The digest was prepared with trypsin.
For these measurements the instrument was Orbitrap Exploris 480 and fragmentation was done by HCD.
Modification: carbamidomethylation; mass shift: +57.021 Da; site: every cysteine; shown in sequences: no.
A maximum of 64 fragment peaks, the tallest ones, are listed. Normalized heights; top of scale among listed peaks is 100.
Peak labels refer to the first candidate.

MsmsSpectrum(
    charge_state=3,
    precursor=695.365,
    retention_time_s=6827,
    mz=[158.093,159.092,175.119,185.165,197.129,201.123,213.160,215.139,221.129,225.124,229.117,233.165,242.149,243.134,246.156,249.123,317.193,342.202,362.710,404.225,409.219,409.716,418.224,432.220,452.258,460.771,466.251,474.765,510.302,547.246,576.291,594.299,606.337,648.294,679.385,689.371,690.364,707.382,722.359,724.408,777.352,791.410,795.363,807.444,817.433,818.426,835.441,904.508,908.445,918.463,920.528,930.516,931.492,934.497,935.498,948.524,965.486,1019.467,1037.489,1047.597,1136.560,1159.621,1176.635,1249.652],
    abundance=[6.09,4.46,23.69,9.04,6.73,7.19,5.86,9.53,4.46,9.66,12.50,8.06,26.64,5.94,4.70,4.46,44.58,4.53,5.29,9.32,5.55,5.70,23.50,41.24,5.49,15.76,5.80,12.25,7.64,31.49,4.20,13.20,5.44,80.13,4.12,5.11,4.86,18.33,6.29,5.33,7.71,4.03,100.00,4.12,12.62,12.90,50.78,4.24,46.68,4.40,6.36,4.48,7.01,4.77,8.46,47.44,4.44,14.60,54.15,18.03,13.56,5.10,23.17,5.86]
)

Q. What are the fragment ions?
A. {"y1": 175.12, "y2": 246.16, "y3": 317.19, "y4": 432.22, "y5": 547.25, "y6": 648.29, "y7": 795.36, "y8": 908.45, "y9": 1037.49, "y10": 1136.56, "y11": 1249.65, "b2": 242.15, "b5": 606.34, "b6": 707.38, "b7": 835.44, "b7(2+)": 418.22, "b8": 948.52, "b8(2+)": 474.77, "b9": 1047.60, "b10": 1176.64, "y1-NH3": 158.09, "y7-H2O": 777.35, "b2-NH3": 225.12, "b7-H2O": 817.43, "b7-H2O(2+)": 409.22, "b8-H2O": 930.52, "b8-NH3": 931.49, "b8-NH3(2+)": 466.25, "a6": 679.39, "a7": 807.44, "a8": 920.53, "internal LV-CO": 185.17, "internal VE-CO": 201.12, "internal LV": 213.16, "internal EL-CO": 215.14, "internal FT-CO": 221.13, "internal VE": 229.12, "internal EL": 243.13, "internal FT": 249.12, "internal LVE": 342.20}

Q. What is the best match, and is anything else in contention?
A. LQLNHTQLVELFTDDAAR
Probability: 0.99
Could also be: -

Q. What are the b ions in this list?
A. b2, b5, b6, b7, b8, b9 and b10.

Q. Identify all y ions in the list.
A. y1, y2, y3, y4, y5, y6, y7, y8, y9, y10 and y11.

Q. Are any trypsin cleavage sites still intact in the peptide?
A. Zero missed sites.